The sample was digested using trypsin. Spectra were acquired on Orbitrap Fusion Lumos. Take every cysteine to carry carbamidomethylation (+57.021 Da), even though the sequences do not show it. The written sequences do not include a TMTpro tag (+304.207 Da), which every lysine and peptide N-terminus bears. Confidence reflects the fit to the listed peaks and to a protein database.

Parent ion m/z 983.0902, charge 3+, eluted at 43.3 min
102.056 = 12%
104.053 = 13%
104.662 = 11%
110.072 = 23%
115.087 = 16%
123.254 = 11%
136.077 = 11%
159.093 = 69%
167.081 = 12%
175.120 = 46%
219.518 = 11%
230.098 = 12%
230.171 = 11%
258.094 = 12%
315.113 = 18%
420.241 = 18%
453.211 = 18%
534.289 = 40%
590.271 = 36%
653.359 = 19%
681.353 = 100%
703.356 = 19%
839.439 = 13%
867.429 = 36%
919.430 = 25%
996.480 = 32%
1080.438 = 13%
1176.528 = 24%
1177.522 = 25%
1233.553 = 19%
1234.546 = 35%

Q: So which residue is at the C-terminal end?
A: R (arginine).

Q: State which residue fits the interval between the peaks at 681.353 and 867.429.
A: gap=186.076; residue=tryptophan (W); residue mass=186.079

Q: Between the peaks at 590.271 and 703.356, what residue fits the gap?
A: The gap comes to 113.085. The residue that fits is leucine or isoleucine (L/I), residue mass 113.084.

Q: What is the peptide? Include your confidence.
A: {"DNFWEMGDTGPCGPCSEIHYDR": 0.99}

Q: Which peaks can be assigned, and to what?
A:
imm E 102.056
imm M 104.053
imm H 110.072
imm Y 136.077
imm W 159.093
y1 175.120
int PC-CO 230.098
int PC 258.094
int GPC 315.113
b1 420.241
y3 453.211
b2 534.289
y4 590.271
a3 653.359
b3 681.353
y5 703.356
a4 839.439
b4 867.429
y7 919.430
b5 996.480
y9 1176.528
y9 isotope 1177.522
y10 1233.553

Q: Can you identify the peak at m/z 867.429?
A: m/z 867.429 is b4: the first 4 residues (DNFW), charge 1+.

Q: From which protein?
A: Alanine--tRNA ligase, cytoplasmic (Aars1, Q8BGQ7), residues 173 to 194.

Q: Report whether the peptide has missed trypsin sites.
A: It has none.